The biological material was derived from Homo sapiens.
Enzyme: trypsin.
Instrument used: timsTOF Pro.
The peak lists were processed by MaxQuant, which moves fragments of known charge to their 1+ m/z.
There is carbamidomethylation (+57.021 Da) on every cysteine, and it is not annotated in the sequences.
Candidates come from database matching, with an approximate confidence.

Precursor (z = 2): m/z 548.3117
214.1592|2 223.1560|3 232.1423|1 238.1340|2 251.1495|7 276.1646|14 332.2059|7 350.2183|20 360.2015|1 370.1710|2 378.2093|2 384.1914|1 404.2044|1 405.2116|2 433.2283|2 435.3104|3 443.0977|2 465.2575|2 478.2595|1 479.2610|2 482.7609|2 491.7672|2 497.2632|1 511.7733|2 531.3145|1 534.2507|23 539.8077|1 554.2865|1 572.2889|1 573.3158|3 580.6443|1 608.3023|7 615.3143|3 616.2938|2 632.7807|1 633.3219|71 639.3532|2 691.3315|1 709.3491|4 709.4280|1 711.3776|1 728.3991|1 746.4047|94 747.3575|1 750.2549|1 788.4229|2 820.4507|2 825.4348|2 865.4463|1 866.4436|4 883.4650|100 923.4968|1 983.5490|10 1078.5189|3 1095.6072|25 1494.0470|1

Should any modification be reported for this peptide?
No, nothing to report.

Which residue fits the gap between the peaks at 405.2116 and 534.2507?
A residue mass of 129.0426, that of glutamate (E), matches the observed gap of 129.0391.

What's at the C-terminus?
Arginine (R).

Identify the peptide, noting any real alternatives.
  IVHLVEETR	99%

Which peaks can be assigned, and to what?
883.4650 (y7); 746.4047 (y6); 633.3219 (y5); 1095.6072 (prec); 534.2507 (y4); 350.2183 (b3); 276.1646 (y2); 251.1495 (HL internal); 332.2059 (b3-H2O); 866.4436 (y7-NH3); 223.1560 (HL-CO internal); 615.3143 (y5-H2O); 405.2116 (y3); 433.2283 (y7-H2O++); 820.4507 (b7); 491.7672 (y8++); 479.2610 (HLVE internal); 616.2938 (y5-NH3); 482.7609 (y8-H2O++); 539.8077 (prec-NH3++); 728.3991 (y6-H2O); 865.4463 (y7-H2O)

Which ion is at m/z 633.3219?
For m/z 633.3219, the assignment is y5: the last 5 residues (VEETR), charge 1+.

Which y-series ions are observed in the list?
y2, y3, y4, y5, y6, y7 and y8.

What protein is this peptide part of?
Inactive carboxypeptidase-like protein X2 (CPXM2, Q8N436), residues 407 to 415.

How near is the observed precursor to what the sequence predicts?
m/z (calc) = 548.3115; error = +0.4 ppm.